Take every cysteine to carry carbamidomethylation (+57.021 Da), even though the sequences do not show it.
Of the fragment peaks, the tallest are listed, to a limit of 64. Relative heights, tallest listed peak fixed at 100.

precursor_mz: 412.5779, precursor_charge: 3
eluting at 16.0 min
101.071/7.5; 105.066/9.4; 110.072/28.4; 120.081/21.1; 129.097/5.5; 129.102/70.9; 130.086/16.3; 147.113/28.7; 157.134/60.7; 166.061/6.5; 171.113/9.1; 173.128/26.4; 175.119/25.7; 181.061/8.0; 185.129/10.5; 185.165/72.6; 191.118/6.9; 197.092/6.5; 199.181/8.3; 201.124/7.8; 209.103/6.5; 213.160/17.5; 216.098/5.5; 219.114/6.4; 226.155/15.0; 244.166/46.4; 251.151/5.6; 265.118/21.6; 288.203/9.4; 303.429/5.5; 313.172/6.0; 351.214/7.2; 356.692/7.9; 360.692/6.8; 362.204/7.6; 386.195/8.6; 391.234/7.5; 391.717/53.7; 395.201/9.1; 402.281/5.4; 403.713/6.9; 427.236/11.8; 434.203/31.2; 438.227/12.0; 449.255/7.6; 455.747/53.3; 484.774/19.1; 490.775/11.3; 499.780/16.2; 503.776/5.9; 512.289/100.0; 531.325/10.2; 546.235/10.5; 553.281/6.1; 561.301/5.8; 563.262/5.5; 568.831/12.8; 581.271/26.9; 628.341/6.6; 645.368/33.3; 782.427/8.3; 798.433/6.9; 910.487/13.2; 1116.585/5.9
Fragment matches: 512.289 y_9++; 185.165 a_2; 391.717 y_6++; 455.747 y_8++; 645.368 y_5; 110.072 imm H; 175.119 y_1; 213.160 b_2; 910.487 y_8; 568.831 y_10++; 427.236 y_7++; 531.325 y_4; 171.113 internal LG; 782.427 y_6; 628.341 y_5-NH3; 209.103 internal AH; 503.776 y_9-NH3++; 402.281 y_3
Plausible peptides:
1) VILGAHNEKVR, very strong, 99%
PTMs: none; Share of listed intensity explained: 42%; Bond coverage: 9 of 10; Stretches of unproven order: K9-V10

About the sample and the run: The proteins had been digested by trypsin. Acquisition was done on Q Exactive HF-X.